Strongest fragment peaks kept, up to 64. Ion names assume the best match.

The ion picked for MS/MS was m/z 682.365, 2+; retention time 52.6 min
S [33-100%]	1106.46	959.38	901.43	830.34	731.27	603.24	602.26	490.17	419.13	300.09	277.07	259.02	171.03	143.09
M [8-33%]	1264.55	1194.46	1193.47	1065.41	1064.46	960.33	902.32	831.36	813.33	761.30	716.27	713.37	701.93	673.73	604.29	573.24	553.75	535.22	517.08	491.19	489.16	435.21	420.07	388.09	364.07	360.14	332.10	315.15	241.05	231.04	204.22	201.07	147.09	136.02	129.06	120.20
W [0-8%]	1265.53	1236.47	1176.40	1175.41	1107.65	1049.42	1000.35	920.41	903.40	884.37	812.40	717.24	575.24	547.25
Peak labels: 147.09 = y1 +K; 204.22 = y2 +G; 332.10 = y3 +Q; 419.13 = y4 +S; 490.17 = y5 +A; 603.24 = y6 +L; 716.27 = y7 +L; 830.34 = y8 +N; 901.43 = y9 +A; 1064.46 = y10 +Y; 1193.47 = y11 +E; 1264.55 = y12 +A; 171.03 = b2 +VA; 300.09 = b3 +E; 761.30 = b7; 129.06 = y1-H2O; 315.15 = y3-NH3; 812.40 = y8-H2O; 813.33 = y8-NH3; 884.37 = y9-NH3; 1175.41 = y11-H2O; 1176.40 = y11-NH3; 143.09 = a2; 435.21 = a4; 136.02 = immonium Y; 420.07 = y4 M+1; 491.19 = y5 M+1; 604.29 = y6 M+1; 717.24 = y7 M+1; 831.36 = y8 M+1; 902.32 = y9 M+1; 1065.41 = y10 M+1; 1194.46 = y11 M+1; 1265.53 = y12 M+1
Peptide: VAEYANLLASQGK 0.99
Theoretical neutral mass: 1362.7143 Da; Bonds covered: 12 of 12; Observed mass: 1362.715 Da; Order not fixed by the main ion series: none

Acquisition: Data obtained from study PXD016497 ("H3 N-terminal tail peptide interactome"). Organism(s): Xenopus laevis. Recorded for this sample: material: egg extract; extract: biotinylated H3.3 N-terminal tail peptide pull-down, streptavidin beads. enzyme=trypsin. Instrument = Orbitrap Fusion; fragmentation = HCD. Fragment masses are of low resolution, good to about 0.5 m/z.